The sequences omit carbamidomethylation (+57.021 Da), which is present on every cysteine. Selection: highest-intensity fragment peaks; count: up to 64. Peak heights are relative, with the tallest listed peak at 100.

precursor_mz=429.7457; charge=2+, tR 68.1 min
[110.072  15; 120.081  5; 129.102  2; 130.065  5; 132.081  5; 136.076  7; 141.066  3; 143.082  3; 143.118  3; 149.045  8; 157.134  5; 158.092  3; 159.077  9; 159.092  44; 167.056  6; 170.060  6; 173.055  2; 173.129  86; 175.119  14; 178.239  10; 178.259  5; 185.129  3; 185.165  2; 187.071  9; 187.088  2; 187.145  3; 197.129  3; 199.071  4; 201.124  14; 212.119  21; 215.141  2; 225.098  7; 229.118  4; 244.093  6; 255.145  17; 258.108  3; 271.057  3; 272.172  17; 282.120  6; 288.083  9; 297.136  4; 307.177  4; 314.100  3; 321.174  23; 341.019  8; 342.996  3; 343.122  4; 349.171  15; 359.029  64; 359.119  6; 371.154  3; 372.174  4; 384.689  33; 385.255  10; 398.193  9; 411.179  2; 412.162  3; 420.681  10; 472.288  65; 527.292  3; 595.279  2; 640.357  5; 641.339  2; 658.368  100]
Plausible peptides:
1. SLWSLPR (very strong)
Modifications: none | Cleavages seen: 5 of 6 | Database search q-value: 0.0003 | Order not fixed by the main ion series: S1-L2
Peak labels: y1-17 158.092 | imm W 159.092 | a2 173.129 | y1 175.119 | b2 201.124 | y2-17 255.145 | y2 272.172 | y5-17^2 321.174 | y3 385.255 | y4 472.288 | y5-18 640.357 | y5-17 641.339 | y5 658.368

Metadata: The biological material was derived from Moorella thermoacetica ATCC 39073. Cleavage enzyme: trypsin. Acquired on Orbitrap Fusion Lumos with HCD.